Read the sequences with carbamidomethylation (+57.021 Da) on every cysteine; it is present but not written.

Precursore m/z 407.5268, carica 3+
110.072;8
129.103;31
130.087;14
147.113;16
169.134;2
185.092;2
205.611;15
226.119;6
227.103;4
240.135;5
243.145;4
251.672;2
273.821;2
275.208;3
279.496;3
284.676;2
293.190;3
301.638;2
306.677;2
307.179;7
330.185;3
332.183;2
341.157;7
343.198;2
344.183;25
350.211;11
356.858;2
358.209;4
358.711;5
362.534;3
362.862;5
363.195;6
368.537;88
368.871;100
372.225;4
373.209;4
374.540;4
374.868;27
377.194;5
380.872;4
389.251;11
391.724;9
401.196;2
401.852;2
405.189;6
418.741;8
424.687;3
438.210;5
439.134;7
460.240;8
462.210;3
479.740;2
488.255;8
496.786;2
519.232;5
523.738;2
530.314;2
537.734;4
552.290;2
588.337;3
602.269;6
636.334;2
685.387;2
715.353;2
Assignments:
y(1) 147.113
y(3) 373.209
y(4) 460.240
y(5) 588.337
y(6) 685.387
y(6)^2+ 343.198
y(7)^2+ 391.724
b(3) 439.134
b(7)^2+ 424.687
b(9)^2+ 537.734
y(1)-H2O 129.103
y(1)-NH3 130.087
b(3)-H3PO4 341.157
b(4)-H3PO4 438.210
b(6)-H3PO4^2+ 332.183
prec-H3PO4^3+ 374.868
prec-NH3^3+ 401.852
internal-PPKSPE 636.334
Proposed peptide: DRS[Phospho]PPKSPEK
Confidence: confident
Mods: phosphorylation on S3 | Molecular formula: C48H82N15O20P | Matched intensity: 27% | Bonds covered: 6 of 9 | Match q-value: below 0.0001 | Observed mass: 1219.559 Da | Order not shown by the fragments: D1-S3, P8-E9

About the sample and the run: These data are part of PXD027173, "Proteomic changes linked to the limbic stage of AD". Origin (species): Homo sapiens. Recorded for this sample: material: brain tissue, entorhinal cortex; clinical group: Alzheimer's disease (Braak stage III-IV); extract: Fe(III)-IMAC phosphopeptide enrichment. Digestion of the proteins employed trypsin. The fragmentation method was HCD, and the measurements were made on Q Exactive HF.